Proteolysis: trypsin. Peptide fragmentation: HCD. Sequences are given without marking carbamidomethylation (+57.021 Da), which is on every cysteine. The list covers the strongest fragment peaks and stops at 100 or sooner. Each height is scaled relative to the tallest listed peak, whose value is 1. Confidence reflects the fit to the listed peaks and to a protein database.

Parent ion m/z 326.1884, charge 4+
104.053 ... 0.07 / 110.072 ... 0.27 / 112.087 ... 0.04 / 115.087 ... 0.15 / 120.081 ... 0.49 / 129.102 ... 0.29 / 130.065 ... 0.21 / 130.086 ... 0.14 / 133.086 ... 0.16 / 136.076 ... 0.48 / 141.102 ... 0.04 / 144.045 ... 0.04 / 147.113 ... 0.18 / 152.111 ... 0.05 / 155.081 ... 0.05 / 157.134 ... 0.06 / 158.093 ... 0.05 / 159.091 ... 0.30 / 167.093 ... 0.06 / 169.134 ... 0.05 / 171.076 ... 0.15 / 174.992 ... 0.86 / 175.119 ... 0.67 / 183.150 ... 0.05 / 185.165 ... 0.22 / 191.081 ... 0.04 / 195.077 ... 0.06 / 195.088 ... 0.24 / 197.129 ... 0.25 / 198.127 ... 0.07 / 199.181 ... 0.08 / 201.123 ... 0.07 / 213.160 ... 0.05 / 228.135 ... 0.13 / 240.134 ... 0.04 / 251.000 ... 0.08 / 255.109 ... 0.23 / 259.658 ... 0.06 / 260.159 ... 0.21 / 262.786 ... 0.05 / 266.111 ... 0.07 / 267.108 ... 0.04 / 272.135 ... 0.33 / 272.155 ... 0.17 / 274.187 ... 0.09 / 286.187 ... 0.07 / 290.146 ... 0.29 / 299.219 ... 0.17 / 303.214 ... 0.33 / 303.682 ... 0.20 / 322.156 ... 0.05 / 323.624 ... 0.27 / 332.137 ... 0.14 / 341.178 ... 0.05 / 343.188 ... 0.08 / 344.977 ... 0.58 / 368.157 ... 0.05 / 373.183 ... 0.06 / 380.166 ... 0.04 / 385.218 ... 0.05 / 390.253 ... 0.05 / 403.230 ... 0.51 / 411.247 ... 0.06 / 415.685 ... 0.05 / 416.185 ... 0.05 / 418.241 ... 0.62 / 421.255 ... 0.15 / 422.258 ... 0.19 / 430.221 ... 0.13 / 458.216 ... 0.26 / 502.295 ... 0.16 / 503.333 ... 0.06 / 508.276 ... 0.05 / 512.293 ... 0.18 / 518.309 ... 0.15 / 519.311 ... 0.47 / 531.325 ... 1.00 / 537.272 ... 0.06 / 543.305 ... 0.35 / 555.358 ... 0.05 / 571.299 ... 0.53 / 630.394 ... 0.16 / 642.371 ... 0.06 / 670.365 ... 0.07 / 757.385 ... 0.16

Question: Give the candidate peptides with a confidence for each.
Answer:
#1 TDRWLVIDRK: 99%

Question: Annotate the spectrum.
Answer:
531.325 → y4
418.241 → y3
303.214 → y2
159.091 → immonium W
129.102 → y1-H2O
147.113 → y1
630.394 → y5
130.086 → y1-NH3
286.187 → y2-NH3
373.183 → b3
152.111 → y2^2
112.087 → immonium R-NH3

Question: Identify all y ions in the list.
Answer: y1, y2, y3, y4 and y5.

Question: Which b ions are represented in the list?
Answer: b3.

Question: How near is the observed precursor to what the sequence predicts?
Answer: The deviation from the calculated m/z of 326.1886 is -0.5 ppm.